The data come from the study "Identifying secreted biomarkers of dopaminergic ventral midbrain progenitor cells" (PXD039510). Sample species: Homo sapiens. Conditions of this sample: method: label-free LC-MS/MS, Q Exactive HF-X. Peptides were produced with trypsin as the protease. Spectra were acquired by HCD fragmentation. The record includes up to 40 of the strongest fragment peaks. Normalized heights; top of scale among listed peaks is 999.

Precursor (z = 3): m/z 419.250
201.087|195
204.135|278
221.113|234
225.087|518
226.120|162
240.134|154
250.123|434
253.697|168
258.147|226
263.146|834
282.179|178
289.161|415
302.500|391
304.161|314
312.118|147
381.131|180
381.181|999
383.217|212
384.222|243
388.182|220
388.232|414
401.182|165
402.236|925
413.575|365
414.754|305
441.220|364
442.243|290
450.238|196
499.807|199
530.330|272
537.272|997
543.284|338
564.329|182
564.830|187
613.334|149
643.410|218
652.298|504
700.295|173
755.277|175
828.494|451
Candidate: KEAVGQLKPTGK
Confidence in the match: 99%
Mods: none
Intensity explained: 31%
Backbone bonds with an ion: 7 of 11
Protein match: Nestin (NES, P48681)
Cleavage: one end was not made by the enzyme
Explained peaks:
201.087|195 "?"
204.135|278 "y2"
221.113|234 "?"
225.087|518 "?"
226.120|162 "?"
240.134|154 "b2-H2O"
250.123|434 "?"
253.697|168 "?"
258.147|226 "b2"
263.146|834 "?"
282.179|178 "?"
289.161|415 "?"
302.500|391 "?"
304.161|314 "?"
312.118|147 "?"
381.131|180 "?"
381.181|999 "?"
383.217|212 "?"
384.222|243 "y4-H2O"
388.182|220 "?"
388.232|414 "?"
401.182|165 "?"
402.236|925 "y4"
413.575|365 "precursor-NH3(3+)"
414.754|305 "y8(2+)"
441.220|364 "?"
442.243|290 "?"
450.238|196 "?"
499.807|199 "y10(2+)"
530.330|272 "y5"
537.272|997 "?"
543.284|338 "?"
564.329|182 "y11(2+)"
564.830|187 "y11(2+) isotope"
613.334|149 "b6"
643.410|218 "y6"
652.298|504 "?"
700.295|173 "?"
755.277|175 "?"
828.494|451 "y8"